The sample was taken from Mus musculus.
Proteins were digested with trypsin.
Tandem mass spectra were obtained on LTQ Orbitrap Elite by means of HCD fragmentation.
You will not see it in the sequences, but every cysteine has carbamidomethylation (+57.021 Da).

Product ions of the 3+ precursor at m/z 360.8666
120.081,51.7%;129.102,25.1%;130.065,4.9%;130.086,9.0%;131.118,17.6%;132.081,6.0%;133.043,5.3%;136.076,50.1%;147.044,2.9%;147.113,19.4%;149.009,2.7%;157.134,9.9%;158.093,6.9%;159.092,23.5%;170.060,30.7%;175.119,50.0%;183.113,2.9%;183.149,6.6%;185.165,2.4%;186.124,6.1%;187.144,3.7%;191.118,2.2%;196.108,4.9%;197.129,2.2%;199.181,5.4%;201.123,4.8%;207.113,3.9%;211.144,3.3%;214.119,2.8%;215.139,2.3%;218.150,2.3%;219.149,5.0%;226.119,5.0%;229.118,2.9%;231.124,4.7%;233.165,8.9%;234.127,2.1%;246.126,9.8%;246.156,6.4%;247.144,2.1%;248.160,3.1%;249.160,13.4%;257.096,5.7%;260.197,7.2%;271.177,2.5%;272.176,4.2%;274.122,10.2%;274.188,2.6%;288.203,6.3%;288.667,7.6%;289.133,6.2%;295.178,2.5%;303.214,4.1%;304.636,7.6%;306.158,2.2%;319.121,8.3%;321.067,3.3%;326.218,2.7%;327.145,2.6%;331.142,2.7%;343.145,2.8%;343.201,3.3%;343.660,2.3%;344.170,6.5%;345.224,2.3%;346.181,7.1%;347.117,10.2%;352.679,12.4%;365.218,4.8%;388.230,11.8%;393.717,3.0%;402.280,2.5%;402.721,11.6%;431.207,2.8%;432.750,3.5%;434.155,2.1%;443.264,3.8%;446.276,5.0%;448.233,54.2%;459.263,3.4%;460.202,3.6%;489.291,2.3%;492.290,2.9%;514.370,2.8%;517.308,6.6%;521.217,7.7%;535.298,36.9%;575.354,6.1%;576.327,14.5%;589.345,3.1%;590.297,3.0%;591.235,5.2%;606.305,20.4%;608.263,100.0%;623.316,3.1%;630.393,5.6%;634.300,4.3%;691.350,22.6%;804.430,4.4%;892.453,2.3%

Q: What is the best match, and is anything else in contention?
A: YILDSWKR
Match confidence: 99%

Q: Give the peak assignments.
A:
136.076 → Imm-Y
175.119 → y1
159.092 → Imm-W
691.350 → y5
576.327 → y4
249.160 → a2
402.721 → y6++
288.667 → y4++
346.181 → y5++
158.093 → y1-NH3
231.124 → y5+++
804.430 → y6
303.214 → y2
459.263 → y7++
393.717 → y6-H2O++
489.291 → y3